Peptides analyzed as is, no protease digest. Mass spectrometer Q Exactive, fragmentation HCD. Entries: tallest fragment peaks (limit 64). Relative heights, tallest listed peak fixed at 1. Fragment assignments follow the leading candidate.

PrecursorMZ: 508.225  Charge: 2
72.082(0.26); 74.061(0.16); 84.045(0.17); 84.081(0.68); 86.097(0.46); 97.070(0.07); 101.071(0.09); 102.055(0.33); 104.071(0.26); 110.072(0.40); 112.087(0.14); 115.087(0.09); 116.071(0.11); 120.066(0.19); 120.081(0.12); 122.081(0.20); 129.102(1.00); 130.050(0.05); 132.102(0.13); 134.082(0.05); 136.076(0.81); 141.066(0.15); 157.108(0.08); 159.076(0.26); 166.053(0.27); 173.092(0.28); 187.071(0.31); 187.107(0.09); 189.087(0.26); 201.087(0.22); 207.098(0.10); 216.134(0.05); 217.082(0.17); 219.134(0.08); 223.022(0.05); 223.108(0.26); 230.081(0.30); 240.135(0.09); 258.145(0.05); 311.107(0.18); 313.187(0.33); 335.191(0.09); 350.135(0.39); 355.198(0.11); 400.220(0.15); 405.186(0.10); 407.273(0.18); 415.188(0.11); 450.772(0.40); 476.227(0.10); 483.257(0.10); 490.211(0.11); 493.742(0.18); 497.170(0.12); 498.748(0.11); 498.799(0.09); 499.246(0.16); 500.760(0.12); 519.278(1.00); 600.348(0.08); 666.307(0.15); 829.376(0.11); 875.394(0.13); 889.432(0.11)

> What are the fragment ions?
74.061 = immonium T, 84.045 = immonium E-18, 84.081 = immonium K-17, 102.055 = y1-18, 120.066 = y1, 136.076 = immonium Y, 159.076 = a2, 187.071 = b2, 189.087 = y2-18, 207.098 = y2, 313.187 = internal PSK, 335.191 = y3, 350.135 = b3, 400.220 = internal PSKS, 415.188 = y7^2, 476.227 = prec-64^2, 497.170 = b4, 519.278 = y5, 666.307 = y6, 829.376 = y7

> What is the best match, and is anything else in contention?
1. GEYM[+15.9949]PSKST, probability 0.99

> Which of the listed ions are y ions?
y1, y2, y3, y5, y6 and y7.

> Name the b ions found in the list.
b2, b3 and b4.

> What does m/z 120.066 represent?
The identity of the m/z 120.066 peak is y1: the last residue (T), charge 1+.